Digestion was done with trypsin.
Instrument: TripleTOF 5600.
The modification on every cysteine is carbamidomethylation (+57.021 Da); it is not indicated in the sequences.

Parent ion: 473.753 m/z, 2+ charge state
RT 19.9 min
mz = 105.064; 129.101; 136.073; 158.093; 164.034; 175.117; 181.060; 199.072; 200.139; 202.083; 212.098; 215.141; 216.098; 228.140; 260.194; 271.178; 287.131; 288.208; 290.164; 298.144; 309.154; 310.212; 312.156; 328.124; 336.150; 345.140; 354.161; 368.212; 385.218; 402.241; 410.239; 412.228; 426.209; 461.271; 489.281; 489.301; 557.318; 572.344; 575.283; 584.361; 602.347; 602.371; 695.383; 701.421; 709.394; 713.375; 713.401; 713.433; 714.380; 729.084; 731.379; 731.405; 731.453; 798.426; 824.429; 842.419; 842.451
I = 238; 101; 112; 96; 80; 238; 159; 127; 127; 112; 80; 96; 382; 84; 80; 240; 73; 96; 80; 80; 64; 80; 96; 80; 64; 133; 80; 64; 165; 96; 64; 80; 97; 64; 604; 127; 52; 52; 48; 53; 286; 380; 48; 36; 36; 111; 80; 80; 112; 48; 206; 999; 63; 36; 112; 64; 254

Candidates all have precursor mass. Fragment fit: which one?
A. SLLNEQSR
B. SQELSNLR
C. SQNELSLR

Which one? B, SQELSNLR. Match counts for b and y ions: 1 for A, 8 for B and 4 for C.

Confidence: 0.99
Peak annotations: 731.405 [y6], 489.281 [y4], 216.098 [b2], 602.371 [y5], 842.451 [y7-NH3], 271.178 [y2-NH3], 175.117 [y1], 385.218 [y3-NH3], 345.140 [b3], 199.072 [b2-NH3], 202.083 [internal SN], 714.380 [y6-NH3], 402.241 [y3], 158.093 [y1-NH3], 288.208 [y2], 713.401 [y6-H2O], 584.361 [y5-H2O]